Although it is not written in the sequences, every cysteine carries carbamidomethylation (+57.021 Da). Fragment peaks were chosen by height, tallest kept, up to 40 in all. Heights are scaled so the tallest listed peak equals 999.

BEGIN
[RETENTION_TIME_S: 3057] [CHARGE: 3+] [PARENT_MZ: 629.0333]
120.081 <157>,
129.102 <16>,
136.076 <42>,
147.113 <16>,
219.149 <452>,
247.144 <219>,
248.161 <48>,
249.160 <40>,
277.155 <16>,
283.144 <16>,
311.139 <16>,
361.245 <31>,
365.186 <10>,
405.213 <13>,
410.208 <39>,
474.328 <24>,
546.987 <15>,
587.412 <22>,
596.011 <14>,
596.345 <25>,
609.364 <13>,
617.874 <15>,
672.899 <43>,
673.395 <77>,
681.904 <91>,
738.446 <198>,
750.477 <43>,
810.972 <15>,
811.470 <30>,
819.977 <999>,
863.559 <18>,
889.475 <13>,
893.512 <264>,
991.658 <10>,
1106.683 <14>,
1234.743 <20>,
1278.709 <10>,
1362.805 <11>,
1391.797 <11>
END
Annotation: 120.081 is imm(F) | 129.102 is y1-H2O | 136.076 is imm(Y) | 147.113 is y1 | 219.149 is a2 | 247.144 is b2 | 248.161 is y2 | 249.160 is int(YI-CO) | 277.155 is int(YI) | 283.144 is int(FY-CO) | 311.139 is int(FY) | 361.245 is y3 | 405.213 is int(YIQ) | 410.208 is b3 | 474.328 is y4 | 546.987 is y13^3 | 587.412 is y5 | 596.011 is y14^3 | 596.345 is y14^3 isotope | 609.364 is y10-NH3^2 | 617.874 is y10^2 | 672.899 is y11-H2O^2 | 673.395 is y11-NH3^2 | 681.904 is y11^2 | 738.446 is y12^2 | 750.477 is y6 | 810.972 is y13-H2O^2 | 811.470 is y13-NH3^2 | 819.977 is y13^2 | 863.559 is y7 | 893.512 is y14^2 | 991.658 is y8 | 1106.683 is y9 | 1234.743 is y10 | 1362.805 is y11
Shortlist: {"VFYIQQDKIYLLLTK": "near certain"}
Chemical formula: C92H145N19O23 | Precursor error: +1.1 ppm | Share of listed intensity explained: 99% | Bonds covered: 14 of 14 | Precursor neutral mass: 1884.078 Da | Residues the ladder does not order: none

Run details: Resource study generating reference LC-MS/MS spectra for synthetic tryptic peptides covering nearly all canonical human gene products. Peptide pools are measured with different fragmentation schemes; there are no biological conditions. Recorded for this sample: run type: standard. Which fragmentation method? HCD. The peptides are synthetic standards.